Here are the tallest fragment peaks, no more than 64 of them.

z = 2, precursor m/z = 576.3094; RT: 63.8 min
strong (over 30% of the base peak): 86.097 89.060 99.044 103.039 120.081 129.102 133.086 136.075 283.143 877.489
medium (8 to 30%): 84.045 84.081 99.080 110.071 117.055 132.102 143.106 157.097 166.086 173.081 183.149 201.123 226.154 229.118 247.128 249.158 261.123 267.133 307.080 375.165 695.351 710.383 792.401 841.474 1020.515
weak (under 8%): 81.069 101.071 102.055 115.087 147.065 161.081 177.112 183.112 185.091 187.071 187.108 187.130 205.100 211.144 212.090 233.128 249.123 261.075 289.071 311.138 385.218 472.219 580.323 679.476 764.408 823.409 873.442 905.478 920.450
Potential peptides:
1) FYLRDPIDL [0.99]
Monoisotopic mass: 1150.6023 Da | Precursor error: +1.7 ppm | Intensity explained: 49% | Backbone bonds with an ion: 6 of 8 | Protein match: Protein ecdysoneless homolog (ECD, O95905) | Protein's organism: Homo sapiens | Neutral mass: 1150.604 Da
Annotated peaks: 132.102 (y1), 247.128 (y2), 841.474 (y7), 311.138 (b2), 580.323 (b4), 695.351 (b5), 792.401 (b6), 905.478 (b7), 1020.515 (b8), 229.118 (y2-H2O), 710.383 (y6-H2O), 283.143 (a2), 764.408 (a6), 877.489 (a7), 183.149 (internal PI-CO), 211.144 (internal PI), 385.218 (internal LRD), 86.097 (imm(L/I)), 120.081 (imm(F)), 136.075 (imm(Y))

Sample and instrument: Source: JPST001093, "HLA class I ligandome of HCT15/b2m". Sample from Homo sapiens. Measurement was carried out with no protease digestion. Spectra from Q Exactive.